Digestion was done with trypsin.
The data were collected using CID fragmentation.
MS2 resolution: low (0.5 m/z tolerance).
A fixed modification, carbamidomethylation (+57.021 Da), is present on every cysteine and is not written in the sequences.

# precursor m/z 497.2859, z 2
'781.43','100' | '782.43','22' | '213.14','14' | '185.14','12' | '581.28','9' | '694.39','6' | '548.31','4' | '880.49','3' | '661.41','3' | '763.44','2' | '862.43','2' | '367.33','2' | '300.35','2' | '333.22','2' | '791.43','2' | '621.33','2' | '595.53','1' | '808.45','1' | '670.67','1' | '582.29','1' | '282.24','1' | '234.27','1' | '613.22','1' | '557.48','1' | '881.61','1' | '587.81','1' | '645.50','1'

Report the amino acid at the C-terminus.
K, lysine.

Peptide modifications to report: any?
Modifications to report: none.

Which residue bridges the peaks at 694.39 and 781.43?
It works out to 87.04, which fits serine (S) (residue mass 87.03).

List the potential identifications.
IVSVTEAFK - confident

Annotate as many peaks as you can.
185.14 -> a2, 213.14 -> b2, 694.39 -> y6, 763.44 -> y7-H2O, 781.43 -> y7, 782.43 -> y7+i, 862.43 -> y8-H2O, 880.49 -> y8, 881.61 -> y8+i

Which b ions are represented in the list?
b2.

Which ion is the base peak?
The peak at m/z 781.43 belongs to y7, i.e. the last 7 residues (SVTEAFK), charge 1+.